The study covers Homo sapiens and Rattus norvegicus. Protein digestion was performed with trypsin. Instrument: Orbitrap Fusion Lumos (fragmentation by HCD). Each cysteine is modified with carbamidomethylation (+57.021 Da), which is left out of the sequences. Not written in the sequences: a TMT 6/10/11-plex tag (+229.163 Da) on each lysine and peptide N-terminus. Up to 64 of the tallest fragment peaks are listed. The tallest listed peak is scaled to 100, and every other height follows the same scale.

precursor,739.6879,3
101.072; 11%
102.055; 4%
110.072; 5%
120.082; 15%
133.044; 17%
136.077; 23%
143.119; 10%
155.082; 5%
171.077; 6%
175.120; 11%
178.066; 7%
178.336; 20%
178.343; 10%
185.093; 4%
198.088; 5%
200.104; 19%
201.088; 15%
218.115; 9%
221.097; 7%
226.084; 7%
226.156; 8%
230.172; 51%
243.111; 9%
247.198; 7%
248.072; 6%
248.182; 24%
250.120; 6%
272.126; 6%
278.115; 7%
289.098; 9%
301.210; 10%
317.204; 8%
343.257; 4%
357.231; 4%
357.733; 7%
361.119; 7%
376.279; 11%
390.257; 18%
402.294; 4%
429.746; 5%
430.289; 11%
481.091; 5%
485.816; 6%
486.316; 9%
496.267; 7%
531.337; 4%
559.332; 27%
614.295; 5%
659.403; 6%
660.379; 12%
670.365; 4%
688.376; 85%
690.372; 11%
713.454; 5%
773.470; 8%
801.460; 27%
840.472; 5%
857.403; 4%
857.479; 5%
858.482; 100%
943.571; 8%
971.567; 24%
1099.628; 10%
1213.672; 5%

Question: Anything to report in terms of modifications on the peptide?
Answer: No modification to report.

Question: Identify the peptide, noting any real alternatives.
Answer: SLEEIGIQNYSTTSSCQA
Assignment confidence: confident

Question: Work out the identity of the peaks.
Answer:
- immonium Q, 101.072
- immonium E, 102.055
- immonium C(cam), 133.044
- immonium Y, 136.077
- y2-18, 200.104
- y2-17, 201.088
- y2, 218.115
- intact tag, 230.172
- int(QN), 243.111
- int(SC), 248.072
- int(NY-28), 250.120
- int(NY), 278.115
- int(CQ), 289.098
- b1, 317.204
- y3-17, 361.119
- a2, 402.294
- b2, 430.289
- a3, 531.337
- b3, 559.332
- a4, 660.379
- b4-18, 670.365
- b4, 688.376
- a5, 773.470
- b5, 801.460
- b6-18, 840.472
- b6, 858.482
- a7, 943.571
- b7, 971.567
- b8, 1099.628
- b9, 1213.672

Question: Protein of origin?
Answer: Podocalyxin-like protein 2 (PODXL2, Q9NZ53, Homo sapiens), residues 472 to 489 (not unique: other genes encoding it, 1).

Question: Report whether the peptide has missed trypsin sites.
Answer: The peptide contains none.

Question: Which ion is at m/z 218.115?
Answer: m/z 218.115 is due to y2, that is, the last 2 residues (QA), charge 1+.

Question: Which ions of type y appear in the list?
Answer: y2.